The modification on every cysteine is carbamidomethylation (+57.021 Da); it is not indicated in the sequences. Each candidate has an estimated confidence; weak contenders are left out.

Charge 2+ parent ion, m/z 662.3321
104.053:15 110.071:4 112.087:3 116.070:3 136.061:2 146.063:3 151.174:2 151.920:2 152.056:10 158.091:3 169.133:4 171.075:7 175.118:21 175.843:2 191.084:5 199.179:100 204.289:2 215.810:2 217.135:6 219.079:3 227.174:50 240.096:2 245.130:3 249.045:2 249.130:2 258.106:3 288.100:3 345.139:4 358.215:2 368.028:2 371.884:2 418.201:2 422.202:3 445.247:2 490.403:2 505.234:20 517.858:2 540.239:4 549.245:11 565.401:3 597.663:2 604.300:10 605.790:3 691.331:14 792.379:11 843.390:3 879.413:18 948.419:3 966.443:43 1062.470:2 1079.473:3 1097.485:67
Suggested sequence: IIMSSTSVSNER
ID confidence: 0.99
Mods: none
Chemical formula: C53H94N16O21S
Calculated mass: 1322.6500 Da
Share of listed intensity explained: 84%
Backbone bonds with an ion: 10 of 11
Neutral mass: 1322.650 Da
Residues the ladder does not order: N10-E11
Fragment annotation:
a2	199.18
y10	1097.49
b2	227.17
y9	966.44
y1	175.12
y4	505.23
y8	879.41
M immonium	104.05
y6	691.33
y10++	549.25
y7	792.38
y5	604.30
internal IM-CO	217.14
internal MS-CO	191.08
y10-H2O++	540.24
internal IM	245.13
y10-H2O	1079.47
y1-NH3	158.09
R-NH3 immonium	112.09
y11++	605.79
internal MS	219.08
y3	418.20
b4	445.25
b3	358.22

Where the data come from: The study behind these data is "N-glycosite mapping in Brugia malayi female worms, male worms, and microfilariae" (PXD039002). Sample organism: Brugia malayi. The sample: material: whole worms; time: adult female; treatment: PNGase F deglycosylation in 18O water; extract: total tryptic peptides (no enrichment). The proteins underwent trypsin digestion. How were the spectra acquired? On Q Exactive, using HCD.